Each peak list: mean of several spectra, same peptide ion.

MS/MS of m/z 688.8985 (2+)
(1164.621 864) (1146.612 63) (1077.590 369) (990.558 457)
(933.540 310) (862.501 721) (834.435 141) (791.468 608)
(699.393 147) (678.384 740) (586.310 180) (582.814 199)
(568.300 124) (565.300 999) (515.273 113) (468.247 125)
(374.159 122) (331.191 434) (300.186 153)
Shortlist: {"VLSSGAAILPHPSK": "confident"}
Mods: none | Formula: C62H105N17O18 | Matched intensity: 96% | Bonds covered: 10 of 13 | Order not fixed by the main ion series: V1-L2, P12-K14
Interpreted peaks:
300.19	b3
331.19	y3
468.25	y4
515.27	b6
565.30	y5
568.30	b7-H2O
582.81	y12++
586.31	b7
678.38	y6
699.39	b8
791.47	y7
862.50	y8
933.54	y9
990.56	y10
1077.59	y11
1146.61	y12-H2O
1164.62	y12

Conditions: Material from Zea mays was analysed. The fragmentation method was CID.